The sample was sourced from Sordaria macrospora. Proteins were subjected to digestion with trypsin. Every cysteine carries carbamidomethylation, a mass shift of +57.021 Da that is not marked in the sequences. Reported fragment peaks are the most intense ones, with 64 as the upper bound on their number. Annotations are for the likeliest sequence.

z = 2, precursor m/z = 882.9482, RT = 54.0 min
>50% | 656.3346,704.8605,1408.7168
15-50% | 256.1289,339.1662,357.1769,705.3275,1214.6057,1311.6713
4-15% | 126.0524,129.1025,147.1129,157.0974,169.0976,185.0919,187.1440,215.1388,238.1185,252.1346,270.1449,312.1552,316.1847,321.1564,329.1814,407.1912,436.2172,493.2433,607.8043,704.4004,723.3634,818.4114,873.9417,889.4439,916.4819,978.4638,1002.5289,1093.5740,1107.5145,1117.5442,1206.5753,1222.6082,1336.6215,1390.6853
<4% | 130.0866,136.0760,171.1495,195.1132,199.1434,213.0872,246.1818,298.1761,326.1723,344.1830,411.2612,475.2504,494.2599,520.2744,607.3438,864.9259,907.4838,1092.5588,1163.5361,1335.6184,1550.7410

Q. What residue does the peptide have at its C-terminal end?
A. Residue: lysine (K).

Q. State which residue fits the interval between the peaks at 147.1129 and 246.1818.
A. Here the gap is 99.0689, a match for valine (V) with its residue mass of 99.0684.

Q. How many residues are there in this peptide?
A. It has 17 residues.

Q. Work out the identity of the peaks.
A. y1-H2O (129.1025), y1-NH3 (130.0866), y1 (147.1129), a2 (157.0974), internal-PA (169.0976), b2 (185.0919), internal-PP (195.1132), internal-PD (213.0872), b3-H2O (238.1185), y2 (246.1818), internal-PAT-H2O (252.1346), b3 (256.1289), internal-PAT (270.1449), internal-PDI (326.1723), a4 (329.1814), b4-H2O (339.1662), b4 (357.1769), internal-PPPD (407.1912), b5-H2O (436.2172), y4 (493.2433), internal-PPDIA (494.2599), internal-PPPDI (520.2744), internal-PPDIAL (607.3438), y11(2+) (607.8043), y12(2+) (656.3346), y13(2+) (704.8605), y6 (705.3275), y7 (818.4114), precursor-H2O(2+) (873.9417), y8 (889.4439), y9 (1002.5289), y11 (1214.6057), y12 (1311.6713), y13 (1408.7168)

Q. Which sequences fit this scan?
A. SPATPPPDIALPDSCVK
Confidence: confident
Close rivals: none

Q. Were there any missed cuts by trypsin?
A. No site was missed.

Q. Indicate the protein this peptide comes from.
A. Uncharacterized protein (SMACR_02303, A0A8S8ZXE1), residues 588 to 604.

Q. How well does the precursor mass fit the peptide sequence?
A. m/z (calc) = 882.9455; error = +3.1 ppm.

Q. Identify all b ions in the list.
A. b2, b3 and b4.